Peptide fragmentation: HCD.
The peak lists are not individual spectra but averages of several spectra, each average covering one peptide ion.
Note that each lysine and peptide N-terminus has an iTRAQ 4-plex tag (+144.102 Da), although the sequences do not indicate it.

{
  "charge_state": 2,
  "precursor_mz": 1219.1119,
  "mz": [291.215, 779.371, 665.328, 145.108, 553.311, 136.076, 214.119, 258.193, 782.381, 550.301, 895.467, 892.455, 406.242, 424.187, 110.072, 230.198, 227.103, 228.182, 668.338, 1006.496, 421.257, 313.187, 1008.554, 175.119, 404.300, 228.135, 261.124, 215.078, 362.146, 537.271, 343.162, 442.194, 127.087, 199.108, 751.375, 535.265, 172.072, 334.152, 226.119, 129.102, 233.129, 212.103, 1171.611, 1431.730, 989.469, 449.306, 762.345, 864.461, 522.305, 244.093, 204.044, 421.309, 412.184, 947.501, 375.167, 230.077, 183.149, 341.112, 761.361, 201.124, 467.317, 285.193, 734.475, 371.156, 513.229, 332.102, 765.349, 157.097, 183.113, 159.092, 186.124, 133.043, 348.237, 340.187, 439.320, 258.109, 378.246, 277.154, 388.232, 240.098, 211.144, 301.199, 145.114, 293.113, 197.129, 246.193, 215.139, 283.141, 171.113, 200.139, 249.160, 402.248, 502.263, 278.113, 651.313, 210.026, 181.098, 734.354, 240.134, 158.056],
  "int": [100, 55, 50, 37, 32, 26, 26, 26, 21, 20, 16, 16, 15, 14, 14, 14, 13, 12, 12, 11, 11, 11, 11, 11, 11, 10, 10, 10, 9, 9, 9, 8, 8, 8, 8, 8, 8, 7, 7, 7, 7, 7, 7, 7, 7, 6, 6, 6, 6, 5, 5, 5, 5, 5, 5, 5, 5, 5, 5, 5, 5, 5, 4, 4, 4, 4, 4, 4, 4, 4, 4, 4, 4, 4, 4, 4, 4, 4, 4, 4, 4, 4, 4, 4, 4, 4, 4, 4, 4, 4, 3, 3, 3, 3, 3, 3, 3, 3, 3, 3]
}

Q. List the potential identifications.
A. {"LYEDNINPYYLLNDFDK": 0.99}

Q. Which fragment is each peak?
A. 291.215 (y1) | 779.371 (b5) | 665.328 (b4) | 145.108 (whole tag) | 553.311 (y3) | 136.076 (imm. Y) | 258.193 (b1) | 782.381 (y5) | 550.301 (b3) | 895.467 (y6) | 892.455 (b6) | 406.242 (y2) | 424.187 (int(PYY)) | 230.198 (a1) | 668.338 (y4) | 1006.496 (b7) | 421.257 (b2) | 1008.554 (y7) | 228.135 (int(NI)) | 261.124 (int(PY)) | 537.271 (int(PYYL)) | 343.162 (int(DNI)) | 751.375 (a5) | 233.129 (int(PY-CO)) | 212.103 (int(NP)) | 1171.611 (y8) | 1431.730 (y10) | 989.469 (b7-NH3) | 762.345 (b5-NH3) | 864.461 (a6) | 522.305 (a3) | 375.167 (int(NPY)) | 230.077 (int(DN)) | 761.361 (b5-H2O) | 765.349 (y5-NH3) | 277.154 (int(YL)) | 388.232 (y2-H2O) | 293.113 (int(YE)) | 200.139 (int(NI-CO)) | 249.160 (int(YL-CO)) | 651.313 (y4-NH3)

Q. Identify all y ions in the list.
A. y1, y2, y3, y4, y5, y6, y7, y8 and y10.

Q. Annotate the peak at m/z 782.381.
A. m/z 782.381 is labelled y5, which refers to the last 5 residues (NDFDK), charge 1+.

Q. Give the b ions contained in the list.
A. b1, b2, b3, b4, b5, b6 and b7.